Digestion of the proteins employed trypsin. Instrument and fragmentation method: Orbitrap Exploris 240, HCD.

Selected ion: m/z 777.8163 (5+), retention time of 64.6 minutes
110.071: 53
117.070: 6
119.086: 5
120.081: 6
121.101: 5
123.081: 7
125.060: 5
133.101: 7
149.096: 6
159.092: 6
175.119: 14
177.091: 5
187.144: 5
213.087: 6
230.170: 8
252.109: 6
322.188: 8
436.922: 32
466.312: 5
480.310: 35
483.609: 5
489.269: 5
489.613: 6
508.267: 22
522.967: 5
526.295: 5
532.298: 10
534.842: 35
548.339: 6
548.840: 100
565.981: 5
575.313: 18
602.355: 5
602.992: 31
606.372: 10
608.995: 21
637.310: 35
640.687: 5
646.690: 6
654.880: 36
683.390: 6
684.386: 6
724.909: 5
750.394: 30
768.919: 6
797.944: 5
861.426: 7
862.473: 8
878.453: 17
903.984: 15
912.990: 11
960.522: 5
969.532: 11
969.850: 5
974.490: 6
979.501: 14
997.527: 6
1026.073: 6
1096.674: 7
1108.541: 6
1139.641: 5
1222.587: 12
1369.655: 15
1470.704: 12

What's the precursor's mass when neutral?
3884.045 Da, obtained as 5 × (m/z − 1.00728).

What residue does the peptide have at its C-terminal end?
R, that is, arginine.

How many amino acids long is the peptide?
28 residues long.

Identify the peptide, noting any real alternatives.
  (tmt)-C(cam)VIK(tmt)HPN(deam)GTQETILLNHTFNETQIEWFR - 98%

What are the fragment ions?
110.071,imm H
120.081,imm F
159.092,imm W
175.119,y1
213.087,int PN(deam)
230.170,whole tag
252.109,int NH
322.188,y2
436.922,b7+++
480.310,b4++
489.269,b2
489.613,b9+++
508.267,y3
532.298,b10+++
548.840,b5++
575.313,b11+++
602.355,b3
608.995,b12+++
637.310,y4
646.690,b13+++
654.880,b7++
683.390,b8++
684.386,b14+++
724.909,b9-H2O++
750.394,y5
797.944,b10++
861.426,y6-NH3
862.473,b11++
878.453,y6
903.984,b12-H2O++
912.990,b12++
960.522,b13-H2O++
969.532,b13++
974.490,y15++
979.501,y7
1026.073,b14++
1096.674,b5
1108.541,y8
1139.641,b16++
1222.587,y9
1369.655,y10
1470.704,y11

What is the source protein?
Aconitate hydratase, mitochondrial (Aco2, Q99KI0), residues 740 to 767.

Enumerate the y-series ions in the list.
y1, y2, y3, y4, y5, y6, y7, y8, y9, y10, y11 and y15.

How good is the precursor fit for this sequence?
By calculation the m/z is 777.8090, which means an error of +9.4 ppm.